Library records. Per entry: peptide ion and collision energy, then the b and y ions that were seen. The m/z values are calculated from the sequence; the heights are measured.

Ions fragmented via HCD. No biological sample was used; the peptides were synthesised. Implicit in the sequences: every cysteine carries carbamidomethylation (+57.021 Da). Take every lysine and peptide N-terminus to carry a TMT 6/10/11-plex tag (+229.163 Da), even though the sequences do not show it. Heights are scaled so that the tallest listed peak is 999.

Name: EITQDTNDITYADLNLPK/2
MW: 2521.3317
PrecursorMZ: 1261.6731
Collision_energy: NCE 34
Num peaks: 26
359.213 170 b1
376.276 70 y1
472.297 140 b2
473.328 999 y2
573.345 80 b3
586.413 130 y3
700.456 90 y4
701.403 70 b4
813.540 170 y5
816.430 220 b5
917.478 40 b6
928.567 60 y6
999.604 60 y7
1031.521 40 b7
1146.548 190 b8
1162.667 40 y8
1259.632 100 b9
1263.715 60 y9
1360.679 50 b10
1376.799 50 y10
1523.743 20 b11
1594.780 20 b12
1706.916 20 y13
1709.807 40 b13
1822.891 10 b14
1936.934 20 b15

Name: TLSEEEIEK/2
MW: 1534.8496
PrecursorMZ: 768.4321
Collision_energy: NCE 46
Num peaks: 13
331.218 999 b1
376.276 420 y1
444.302 360 b2
505.318 210 y2
531.334 280 b3
618.402 90 y3
660.377 290 b4
747.445 40 y4
789.419 290 b5
876.488 20 y5
918.462 170 b6
1031.546 10 b7
1092.562 10 y7

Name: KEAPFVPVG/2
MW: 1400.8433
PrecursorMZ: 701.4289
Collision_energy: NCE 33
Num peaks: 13
175.108 30 y2
272.160 599 y3
371.229 30 y4
442.784 40 b4++
516.318 579 b5++
565.852 999 b6++
587.428 20 b1
614.379 50 b7++
663.913 80 b8++
716.471 20 b2
787.508 50 b3
1031.629 80 b5
1130.697 200 b6

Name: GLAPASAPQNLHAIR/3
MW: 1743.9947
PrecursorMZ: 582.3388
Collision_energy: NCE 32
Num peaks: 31
175.119 140 y1
248.653 50 y4++
287.192 10 b1
288.203 50 y2
305.195 20 y5++
359.240 140 y3
362.217 30 y6++
400.276 100 b2
426.246 50 y7++
471.313 879 b3
474.772 999 y8++
496.299 280 y4
510.291 90 y9++
553.807 10 y10++
609.383 150 y5
639.403 370 b5
673.370 20 y13++
723.426 360 y6
726.435 490 b6
729.407 40 b13++
729.912 30 y14++
785.949 20 b14++
797.472 649 b7
851.485 200 y7
948.537 799 y8
1019.574 50 y9
1022.583 20 b9
1106.607 50 y10
1136.626 10 b10
1177.644 20 y11
1249.710 20 b11

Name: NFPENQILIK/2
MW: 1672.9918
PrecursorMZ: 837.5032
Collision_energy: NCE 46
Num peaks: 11
344.213 999 b1
376.276 380 y1
489.360 170 y2
491.282 410 b2
588.334 20 b3
602.444 170 y3
715.528 40 y4
717.377 110 b4
831.420 140 b5
959.478 120 b6
1072.562 20 b7

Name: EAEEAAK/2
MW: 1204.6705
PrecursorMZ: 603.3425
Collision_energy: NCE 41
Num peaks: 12
359.213 919 b1
376.276 669 y1
430.250 420 b2
447.313 420 y2
518.350 629 y3
559.292 689 b3
647.393 410 y4
688.335 969 b4
759.372 999 b5
776.435 210 y5
830.409 200 b6
847.472 579 y6

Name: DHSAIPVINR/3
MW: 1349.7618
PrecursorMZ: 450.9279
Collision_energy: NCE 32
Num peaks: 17
175.119 70 y1
241.632 170 b2++
285.148 410 b3++
289.162 30 y2
299.687 200 y5++
320.666 240 b4++
345.197 60 b1
377.208 10 b5++
402.246 200 y3
482.256 140 b2
501.314 170 y4
569.288 130 b3
598.367 999 y5
640.325 390 b4
711.451 50 y6
753.409 70 b5
782.488 20 y7

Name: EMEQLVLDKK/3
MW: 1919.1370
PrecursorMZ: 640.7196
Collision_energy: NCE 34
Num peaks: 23
359.213 170 b1
367.270 999 y2++
376.276 110 y1
424.784 90 y3++
481.326 130 y4++
490.253 70 b2
530.860 120 y5++
587.402 100 y6++
619.296 170 b3
651.431 180 y7++
715.953 120 y8++
733.534 110 y2
747.354 210 b4
772.942 130 b9++
781.473 270 y9++
848.561 110 y3
860.439 190 b5
959.507 140 b6
961.645 150 y4
1060.713 60 y5
1072.591 40 b7
1173.797 20 y6
1187.618 310 b8

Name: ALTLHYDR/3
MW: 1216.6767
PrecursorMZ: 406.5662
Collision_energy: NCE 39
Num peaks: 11
175.119 839 y1
290.146 190 y2
295.638 460 y4++
301.207 739 b1
414.291 999 b2
453.209 999 y3
515.339 989 b3
590.268 430 y4
628.423 190 b4
703.352 100 y5
804.400 50 y6

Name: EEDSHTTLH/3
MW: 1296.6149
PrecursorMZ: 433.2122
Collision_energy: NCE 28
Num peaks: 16
156.077 979 y1
269.161 100 y2
304.661 180 y5++
348.177 589 y6++
359.213 60 b1
370.208 70 y3
405.691 60 y7++
414.190 180 b5++
464.714 170 b6++
471.256 370 y4
488.255 100 b2
515.238 110 b7++
571.780 110 b8++
603.282 999 b3
608.315 50 y5
690.314 380 b4